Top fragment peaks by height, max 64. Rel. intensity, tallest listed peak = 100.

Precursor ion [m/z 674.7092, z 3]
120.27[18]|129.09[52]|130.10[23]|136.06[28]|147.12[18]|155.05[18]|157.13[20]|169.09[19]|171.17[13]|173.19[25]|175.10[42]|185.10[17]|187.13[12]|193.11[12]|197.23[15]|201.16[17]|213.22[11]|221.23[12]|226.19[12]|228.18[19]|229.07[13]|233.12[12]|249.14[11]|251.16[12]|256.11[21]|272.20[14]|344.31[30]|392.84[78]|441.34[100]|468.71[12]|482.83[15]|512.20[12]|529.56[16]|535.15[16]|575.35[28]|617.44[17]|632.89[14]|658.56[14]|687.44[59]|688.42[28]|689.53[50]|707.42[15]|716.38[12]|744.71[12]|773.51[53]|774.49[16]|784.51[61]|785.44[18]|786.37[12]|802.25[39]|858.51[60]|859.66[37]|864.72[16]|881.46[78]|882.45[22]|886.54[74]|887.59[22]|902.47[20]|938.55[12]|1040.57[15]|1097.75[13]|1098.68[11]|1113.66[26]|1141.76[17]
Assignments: y1 = 175.10 | y7 = 687.44 | y8 = 784.51 | y8 2+ = 392.84 | y9 = 881.46 | y9 2+ = 441.34 | b5 = 617.44 | b6 = 716.38 | b7 = 773.51 | b8 = 886.54 | b10 = 1040.57 | b11 = 1141.76 | y1-H2O = 157.13 | y2-H2O = 272.20 | y7 13C = 688.42 | b7 13C = 774.49 | y8 13C = 785.44 | y9 13C = 882.45 | b8 13C = 887.59
Peptide call: TRFVLVGLPGTPPPATGADR
Probability: 0.99
Monoisotopic mass: 2021.1058 Da
Share of listed intensity explained: 46%
Bonds covered: 9 of 19
Source protein: Prephenate dehydratase (pheA, A0R643)
Taxon: Mycolicibacterium smegmatis
Precursor neutral mass: 2021.106 Da

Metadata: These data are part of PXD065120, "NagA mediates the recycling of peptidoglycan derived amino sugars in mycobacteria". The sample was taken from Mycolicibacterium smegmatis. Conditions of this sample: material: whole cells; medium: Middlebrook 7H9; time: mid-exponential phase (OD600 0.8); genotype: wild type. Cleavage enzyme: trypsin. Note that the instrument was Orbitrap Fusion. Fragment tolerance: 0.5 m/z.